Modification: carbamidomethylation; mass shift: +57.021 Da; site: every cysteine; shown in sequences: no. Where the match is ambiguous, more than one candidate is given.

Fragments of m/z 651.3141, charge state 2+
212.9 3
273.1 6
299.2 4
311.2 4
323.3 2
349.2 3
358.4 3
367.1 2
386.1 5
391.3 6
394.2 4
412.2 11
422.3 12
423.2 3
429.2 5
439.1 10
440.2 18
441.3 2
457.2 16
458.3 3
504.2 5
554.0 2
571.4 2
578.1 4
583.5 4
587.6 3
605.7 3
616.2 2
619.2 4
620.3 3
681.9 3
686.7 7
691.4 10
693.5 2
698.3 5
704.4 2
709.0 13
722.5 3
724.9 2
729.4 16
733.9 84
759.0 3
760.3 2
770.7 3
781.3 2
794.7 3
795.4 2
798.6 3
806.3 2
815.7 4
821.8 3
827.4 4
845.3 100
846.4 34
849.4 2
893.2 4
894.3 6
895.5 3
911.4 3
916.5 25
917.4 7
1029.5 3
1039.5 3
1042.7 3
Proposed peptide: TGNLAPEDLKDE (prob. 99%)
Modifications: none; Formula: C54H88N14O23; Precursor error: -0.8 ppm; Explained intensity: 50%; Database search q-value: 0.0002; From protein: GTPase activating protein Gyp51 (gyp51, Q10496); Residues: 189-200; Stretches of unproven order: T1-N3, P6-E7, D11-E12
Peak annotations: y4 = 504.2 | y5 +D = 619.2 | y7 +PE = 845.3 | y8 +A = 916.5 | y9 +L = 1029.5 | b3 +TGN = 273.1 | b4 +L = 386.1 | b5 +A = 457.2 | b9 = 911.4 | b10 +K = 1039.5 | y7-H2O = 827.4 | b5-H2O = 439.1 | b5-NH3 = 440.2 | b8-NH3 = 781.3 | b9-NH3 = 894.3 | a5 = 429.2 | b5-NH3 isotope = 441.3 | b5 isotope = 458.3 | y7 isotope = 846.4 | y8 isotope = 917.4

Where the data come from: The specimen is from Schizosaccharomyces pombe OY26. The sample: strain: oy26; material: whole cell lysate; extract: in-gel digest with GluC. The peptides come from proteins digested with Glu-C. Data were collected with CID fragmentation on LTQ Orbitrap Elite. Fragment tolerance: 0.5 m/z.